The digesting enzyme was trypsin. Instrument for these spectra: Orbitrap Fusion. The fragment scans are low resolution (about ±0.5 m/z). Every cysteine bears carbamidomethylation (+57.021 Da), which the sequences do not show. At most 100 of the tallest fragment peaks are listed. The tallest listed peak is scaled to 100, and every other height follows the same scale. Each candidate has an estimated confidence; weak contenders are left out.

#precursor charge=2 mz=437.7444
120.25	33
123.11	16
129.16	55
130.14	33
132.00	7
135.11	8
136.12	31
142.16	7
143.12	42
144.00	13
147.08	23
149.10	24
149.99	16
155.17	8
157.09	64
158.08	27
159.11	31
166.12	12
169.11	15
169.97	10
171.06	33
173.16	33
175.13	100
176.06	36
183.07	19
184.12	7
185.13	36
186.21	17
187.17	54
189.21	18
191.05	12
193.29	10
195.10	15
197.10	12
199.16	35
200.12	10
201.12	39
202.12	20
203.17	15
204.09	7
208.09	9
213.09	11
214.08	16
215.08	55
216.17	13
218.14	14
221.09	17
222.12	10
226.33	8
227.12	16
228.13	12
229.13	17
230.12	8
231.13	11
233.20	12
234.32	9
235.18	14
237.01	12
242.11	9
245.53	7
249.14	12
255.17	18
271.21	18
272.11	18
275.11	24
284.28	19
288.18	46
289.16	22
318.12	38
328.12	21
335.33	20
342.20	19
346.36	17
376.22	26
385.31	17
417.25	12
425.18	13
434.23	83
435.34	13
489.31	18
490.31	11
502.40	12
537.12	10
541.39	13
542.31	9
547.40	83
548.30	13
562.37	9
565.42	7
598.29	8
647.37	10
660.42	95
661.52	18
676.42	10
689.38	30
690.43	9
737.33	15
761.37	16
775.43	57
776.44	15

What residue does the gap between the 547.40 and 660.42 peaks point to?
Spacing 113.02 -> leucine or isoleucine (L/I), residue mass 113.08.

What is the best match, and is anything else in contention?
{"VDLLVCR": 0.99}

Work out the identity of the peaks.
y(1)-H2O (157.09), y(1) (175.13), a(2) (187.17), b(2)-H2O (197.10), b(2) (215.08), b(3) (328.12), y(3)-NH3 (417.25), y(3) (434.23), y(3) iso1 (435.34), y(4) (547.40), y(4) iso1 (548.30), y(5) (660.42), y(5) iso1 (661.52), y(6) (775.43), y(6) iso1 (776.44)

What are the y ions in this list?
y1, y3, y4, y5 and y6.

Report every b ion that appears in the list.
b2 and b3.

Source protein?
protein-glutamate O-methyltransferase (MSMEI_5400, I7GED7), residues 243 to 249; it is shared, with other genes numbering 1.